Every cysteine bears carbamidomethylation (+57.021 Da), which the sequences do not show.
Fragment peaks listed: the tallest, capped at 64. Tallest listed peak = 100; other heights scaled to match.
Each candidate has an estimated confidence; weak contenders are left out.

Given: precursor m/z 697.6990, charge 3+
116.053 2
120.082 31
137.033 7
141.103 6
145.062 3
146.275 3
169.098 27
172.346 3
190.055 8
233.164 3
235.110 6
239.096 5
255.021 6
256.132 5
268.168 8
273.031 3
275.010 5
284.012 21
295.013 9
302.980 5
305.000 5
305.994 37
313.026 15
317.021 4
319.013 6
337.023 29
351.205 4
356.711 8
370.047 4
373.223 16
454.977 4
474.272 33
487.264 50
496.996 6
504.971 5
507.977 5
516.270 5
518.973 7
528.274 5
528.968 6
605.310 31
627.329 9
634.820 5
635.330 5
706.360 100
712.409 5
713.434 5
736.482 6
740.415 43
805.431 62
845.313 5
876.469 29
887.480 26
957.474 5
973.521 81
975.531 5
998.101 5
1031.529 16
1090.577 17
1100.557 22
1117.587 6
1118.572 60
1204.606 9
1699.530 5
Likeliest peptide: ENRNLLFSGSPAVTMTPTR
ID confidence: very strong, 99%
Modifications: none | Formula: C89H147N27O29S | Calculated mass: 2090.0579 Da | Mass error: +8.3 ppm | Share of listed intensity explained: 73% | Cleavages seen: 12 of 18 | Protein: Rho GTPase-activating protein 19 (ARHGAP19, Q14CB8) | Protein's organism: Homo sapiens | Order not fixed by the main ion series: E1-L5, P17-R19
Assignments: [(120.082, "immonium F"), (141.103, "PA-CO internal"), (145.062, "SG internal"), (169.098, "PA internal"), (235.110, "FS internal"), (256.132, "SPA internal"), (268.168, "PAV internal"), (373.223, "y3"), (474.272, "y4"), (487.264, "y9^2+"), (516.270, "b9^2+"), (605.310, "y5"), (627.329, "b5"), (634.820, "b12-H2O^2+"), (635.330, "b12-NH3^2+"), (706.360, "y6"), (740.415, "b6"), (805.431, "y7"), (876.469, "y8"), (887.480, "b7"), (957.474, "b8-NH3"), (973.521, "y9"), (1031.529, "b9"), (1090.577, "a10"), (1100.557, "b10-H2O"), (1117.587, "y11"), (1118.572, "b10"), (1204.606, "y12")]

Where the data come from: Sample source (organism): Homo sapiens. Proteins were subjected to digestion with trypsin. Ions fragmented via HCD.